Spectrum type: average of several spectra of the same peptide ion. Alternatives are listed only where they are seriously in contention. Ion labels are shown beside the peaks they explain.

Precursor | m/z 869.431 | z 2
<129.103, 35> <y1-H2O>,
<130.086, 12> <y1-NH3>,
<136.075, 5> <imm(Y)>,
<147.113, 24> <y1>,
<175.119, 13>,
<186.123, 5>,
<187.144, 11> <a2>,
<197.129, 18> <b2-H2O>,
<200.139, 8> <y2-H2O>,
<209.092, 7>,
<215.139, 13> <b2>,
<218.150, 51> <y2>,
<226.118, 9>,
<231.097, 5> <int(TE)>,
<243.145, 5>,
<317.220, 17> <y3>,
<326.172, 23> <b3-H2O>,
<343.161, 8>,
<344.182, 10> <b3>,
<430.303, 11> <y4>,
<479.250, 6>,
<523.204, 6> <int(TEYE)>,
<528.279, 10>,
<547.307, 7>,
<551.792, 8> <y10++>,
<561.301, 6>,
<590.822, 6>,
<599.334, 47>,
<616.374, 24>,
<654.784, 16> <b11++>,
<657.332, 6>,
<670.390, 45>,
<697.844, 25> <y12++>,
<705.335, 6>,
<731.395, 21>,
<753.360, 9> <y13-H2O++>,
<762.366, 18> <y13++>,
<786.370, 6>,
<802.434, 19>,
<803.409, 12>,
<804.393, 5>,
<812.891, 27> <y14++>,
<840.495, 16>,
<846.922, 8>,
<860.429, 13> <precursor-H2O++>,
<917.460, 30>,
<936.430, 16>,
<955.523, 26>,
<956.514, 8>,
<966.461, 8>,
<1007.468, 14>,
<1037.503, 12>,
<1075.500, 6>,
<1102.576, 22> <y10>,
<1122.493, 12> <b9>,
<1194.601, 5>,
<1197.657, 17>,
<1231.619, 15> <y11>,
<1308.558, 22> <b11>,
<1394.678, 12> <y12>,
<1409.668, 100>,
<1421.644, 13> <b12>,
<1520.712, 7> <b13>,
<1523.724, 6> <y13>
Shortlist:
- ITEYEK(cm)DANGELVAK (prob. 0.99)
Modified residues: carboxymethylation on K6
Elemental formula: C75H120N18O29
Residues the ladder does not order: K6-N9, G10-E11

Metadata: Organism(s): Escherichia coli. Which fragmentation method? HCD.